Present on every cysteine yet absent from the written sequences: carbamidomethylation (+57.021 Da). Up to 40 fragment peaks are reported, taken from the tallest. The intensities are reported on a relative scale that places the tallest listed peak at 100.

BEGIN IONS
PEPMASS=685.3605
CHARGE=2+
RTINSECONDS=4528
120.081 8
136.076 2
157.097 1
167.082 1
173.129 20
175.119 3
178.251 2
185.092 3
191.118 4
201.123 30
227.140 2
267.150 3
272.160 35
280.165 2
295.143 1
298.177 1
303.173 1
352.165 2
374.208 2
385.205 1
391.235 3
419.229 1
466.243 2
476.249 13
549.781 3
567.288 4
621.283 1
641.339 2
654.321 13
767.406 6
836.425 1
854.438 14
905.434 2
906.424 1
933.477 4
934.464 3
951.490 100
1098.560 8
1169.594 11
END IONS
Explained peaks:
175.119: y1 +R
466.243: y4 +GAY
567.288: y5 +T
654.321: y6 +S
767.406: y7 +I
854.438: y8 +S
951.490: y9 +P
476.249: y9^2
1098.560: y10 +F
549.781: y10^2
1169.594: y11 +A
201.123: b2 +SL
272.160: b3 +A
419.229: b4 +F
836.425: y8-H2O
933.477: y9-H2O
934.464: y9-NH3
173.129: a2
391.235: a4
157.097: int PS-CO
167.082: int PS-H2O
185.092: int PS
280.165: int PSI-H2O
298.177: int PSI
385.205: int PSIS
120.081: F immonium
136.076: Y immonium
Sequence: SLAFPSISTGAYR
Estimated confidence: confident
Modifications: none | Chemical formula: C62H96N16O19 | Calculated mass: 1368.7038 Da | Precursor error: +2.0 ppm | Explained intensity: 92% | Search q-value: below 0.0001 | Stretches of unproven order: S1-L2, G10-Y12

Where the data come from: Material from Moorella thermoacetica ATCC 39073 was analysed. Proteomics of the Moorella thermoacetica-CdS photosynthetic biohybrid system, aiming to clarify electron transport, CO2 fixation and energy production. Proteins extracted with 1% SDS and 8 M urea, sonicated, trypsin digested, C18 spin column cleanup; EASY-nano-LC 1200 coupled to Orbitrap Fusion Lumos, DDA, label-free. Recorded for this sample: strain: ATCC 39073. Enzyme: trypsin. Fragmentation: HCD; instrument: Orbitrap Fusion Lumos.